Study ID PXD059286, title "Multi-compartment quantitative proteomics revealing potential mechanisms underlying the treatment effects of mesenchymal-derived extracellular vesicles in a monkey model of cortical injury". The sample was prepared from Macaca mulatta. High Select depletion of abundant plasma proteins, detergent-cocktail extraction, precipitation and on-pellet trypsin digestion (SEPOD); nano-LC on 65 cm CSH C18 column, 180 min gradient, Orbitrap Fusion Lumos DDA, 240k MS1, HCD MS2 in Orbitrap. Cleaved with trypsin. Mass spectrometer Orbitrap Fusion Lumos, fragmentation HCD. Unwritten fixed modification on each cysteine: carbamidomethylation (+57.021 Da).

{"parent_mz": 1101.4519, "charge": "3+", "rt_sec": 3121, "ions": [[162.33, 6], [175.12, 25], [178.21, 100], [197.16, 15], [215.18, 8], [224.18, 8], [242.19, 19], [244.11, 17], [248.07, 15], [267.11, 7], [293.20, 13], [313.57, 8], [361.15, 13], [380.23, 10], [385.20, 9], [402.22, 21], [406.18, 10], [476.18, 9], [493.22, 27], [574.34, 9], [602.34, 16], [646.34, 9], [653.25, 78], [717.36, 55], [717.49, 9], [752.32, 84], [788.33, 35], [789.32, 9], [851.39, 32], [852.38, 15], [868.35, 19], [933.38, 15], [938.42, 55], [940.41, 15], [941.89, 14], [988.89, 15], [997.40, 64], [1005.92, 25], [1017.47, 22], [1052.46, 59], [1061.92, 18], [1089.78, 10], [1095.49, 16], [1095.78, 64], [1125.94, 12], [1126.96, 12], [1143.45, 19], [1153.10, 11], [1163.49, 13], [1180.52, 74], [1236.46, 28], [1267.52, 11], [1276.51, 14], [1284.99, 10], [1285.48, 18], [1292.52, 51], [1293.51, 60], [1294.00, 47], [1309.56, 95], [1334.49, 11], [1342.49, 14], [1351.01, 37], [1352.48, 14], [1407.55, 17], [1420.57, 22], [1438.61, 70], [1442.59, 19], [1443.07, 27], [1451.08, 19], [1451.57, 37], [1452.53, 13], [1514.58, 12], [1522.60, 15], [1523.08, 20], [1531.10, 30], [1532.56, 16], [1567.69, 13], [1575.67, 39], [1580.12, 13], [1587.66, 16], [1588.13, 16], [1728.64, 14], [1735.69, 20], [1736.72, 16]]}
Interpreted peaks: 175.12 is y1+ +R; 406.18 is y3+ +CA; 493.22 is y4+ +S; 653.25 is y5+ +C; 752.32 is y6+ +V; 851.39 is y7+ +V; 938.42 is y8+ +S; 1052.46 is y9+ +N; 1180.52 is y10+ +Q; 1309.56 is y11+ +E; 1438.61 is y12+ +E; 1575.67 is y13+ +H; 788.33 is y13++; 1735.69 is y14+ +C; 868.35 is y14++; 941.89 is y15++ +F; 1005.92 is y16++ +Q; 1143.45 is y18++ +CD; 1236.46 is y20++ +GE; 1293.51 is y21++ +N; 1351.01 is y22++ +D; 1407.55 is y23++ +L; 1451.08 is y24++ +S; 1531.10 is y25++ +C; 1587.66 is y26++ +L; 242.19 is b2+ +KL; 402.22 is b3+ +C; 602.34 is b5+ +SL; 717.36 is b6+ +D; 1017.47 is b9+ +NGE; 1292.52 is b11+ +CD; 1420.57 is b12+ +Q; 997.40 is b16++; 1061.92 is b17++ +E; 1125.94 is b18++ +Q; 1163.49 is y10-NH3+; 933.38 is y15-NH3++; 1284.99 is y21-NH3++; 1342.49 is y22-NH3++; 1522.60 is y25-NH3++; 224.18 is b2-H2O+; 988.89 is b16-NH3++; 1267.52 is b21-NH3++; 574.34 is a5+; 1095.78 is prec-NH3+++; 248.07 is internal CS; 267.11 is internal HE; 361.15 is internal LCS; 476.18 is internal CSLD; 1451.57 is y24++ iso1
Rank 1: KLCSLDNGECDQFCHEEQNSVVCSCAR
Assignment confidence: confident
Alternatives: none in contention
Modifications: only the fixed ones
Elemental formula: C129H204N42O50S5
Monoisotopic mass: 3301.3315 Da
Mass error: +0.7 ppm
Backbone bonds with an ion: 23 of 26
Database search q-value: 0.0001
Observed mass: 3301.334 Da
Order not shown by the fragments: G8-E9, C10-D11, C25-A26